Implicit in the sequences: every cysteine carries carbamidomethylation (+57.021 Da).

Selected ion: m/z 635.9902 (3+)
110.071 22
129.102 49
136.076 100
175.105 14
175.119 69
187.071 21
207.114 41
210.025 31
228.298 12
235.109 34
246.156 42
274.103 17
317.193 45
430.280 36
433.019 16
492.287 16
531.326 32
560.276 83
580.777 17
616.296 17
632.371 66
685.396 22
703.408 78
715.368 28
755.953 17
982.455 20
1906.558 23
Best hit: KEQETVTNSGEATTLAAR, 0.99
Elemental formula: C77H132N24O32; Theoretical neutral mass: 1904.9439 Da; Explained intensity: 49%; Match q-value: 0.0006; Order taken from the database: K1-T5, T7-E11
Labelled peaks:
110.071 22 n/a
129.102 49 n/a
136.076 100 n/a
175.105 14 n/a
175.119 69 y1
187.071 21 internal GE
207.114 41 n/a
210.025 31 n/a
228.298 12 n/a
235.109 34 n/a
246.156 42 y2
274.103 17 internal SGE
317.193 45 y3
430.280 36 y4
433.019 16 n/a
492.287 16 n/a
531.326 32 y5
560.276 83 n/a
580.777 17 n/a
616.296 17 b5
632.371 66 y6
685.396 22 y7-H2O
703.408 78 y7
715.368 28 b6
755.953 17 n/a
982.455 20 n/a
1906.558 23 n/a

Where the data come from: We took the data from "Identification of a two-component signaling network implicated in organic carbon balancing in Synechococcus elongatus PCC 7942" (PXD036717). Sample origin: Synechococcus elongatus PCC 7942 = FACHB-805. Recorded for this sample: strain: PCC 7942; material: cells; genotype: sucrose export strain (CscB-SPS); extract: streptavidin-enriched biotinylated proteins; comparison: RpaA-APEX2 bait versus parent strain without fusion. Digested with trypsin. Instrument for these spectra: Q Exactive. Where isotope peaks gave a fragment's charge, it was converted to its singly charged m/z.